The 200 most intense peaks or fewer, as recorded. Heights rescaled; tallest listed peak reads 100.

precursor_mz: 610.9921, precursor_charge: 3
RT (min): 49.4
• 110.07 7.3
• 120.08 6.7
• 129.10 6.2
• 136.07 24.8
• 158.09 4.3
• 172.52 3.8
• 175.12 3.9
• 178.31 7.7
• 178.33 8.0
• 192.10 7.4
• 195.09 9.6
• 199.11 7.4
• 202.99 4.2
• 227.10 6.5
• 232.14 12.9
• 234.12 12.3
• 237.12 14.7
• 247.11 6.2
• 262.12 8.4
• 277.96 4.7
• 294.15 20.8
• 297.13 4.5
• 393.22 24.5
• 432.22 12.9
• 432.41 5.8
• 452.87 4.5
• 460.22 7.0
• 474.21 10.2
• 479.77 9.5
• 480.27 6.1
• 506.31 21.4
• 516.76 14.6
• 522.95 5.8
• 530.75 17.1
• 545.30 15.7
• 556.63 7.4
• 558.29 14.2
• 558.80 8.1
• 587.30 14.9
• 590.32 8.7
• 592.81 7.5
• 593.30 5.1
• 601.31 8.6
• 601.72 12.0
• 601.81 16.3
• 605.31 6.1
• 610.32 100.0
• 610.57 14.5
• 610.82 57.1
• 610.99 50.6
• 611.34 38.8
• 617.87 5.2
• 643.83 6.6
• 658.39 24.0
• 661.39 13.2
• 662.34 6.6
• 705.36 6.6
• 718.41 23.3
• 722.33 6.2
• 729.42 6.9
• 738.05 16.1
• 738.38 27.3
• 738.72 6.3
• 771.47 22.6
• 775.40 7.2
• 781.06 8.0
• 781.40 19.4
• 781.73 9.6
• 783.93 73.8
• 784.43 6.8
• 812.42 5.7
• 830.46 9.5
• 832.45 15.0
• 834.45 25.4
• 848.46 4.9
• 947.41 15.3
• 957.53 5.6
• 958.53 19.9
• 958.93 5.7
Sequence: YTMNSGRHIILLAEGR (0.99)
Mods: none
Intensity explained: 39%
Bonds covered: 12 of 15
Neutral mass: 1829.954 Da
Stretches of unproven order: G6-H8, A13-E14
Assignments: {"175.12": "y1 +R", "232.14": "y2 +G", "432.22": "y4 +AE", "545.30": "y5 +L", "658.39": "y6 +L", "771.47": "y7 +I", "617.87": "y11++", "661.39": "y12++ +S", "718.41": "y13++ +N", "783.93": "y14++ +M", "522.95": "y14+++", "834.45": "y15++ +T", "556.63": "y15+++", "947.41": "b8", "474.21": "b8++", "530.75": "b9++ +I", "587.30": "b10++ +I", "643.83": "b11++ +L", "158.09": "y1-NH3", "775.40": "y14-NH3++", "247.11": "b2-H2O", "237.12": "a2", "605.31": "precursor-NH3+++", "610.99": "precursor+++", "110.07": "immonium H", "136.07": "immonium Y", "784.43": "y14++ iso1"}

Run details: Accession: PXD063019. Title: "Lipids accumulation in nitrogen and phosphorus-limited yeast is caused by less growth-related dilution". Species in the dataset: Yarrowia lipolytica and Rhodotorula toruloides. Sample details: strain: IFO0880; material: cells; method: label-free data-dependent acquisition, Orbitrap Fusion Lumos. enzyme=trypsin. Spectra were acquired by HCD fragmentation.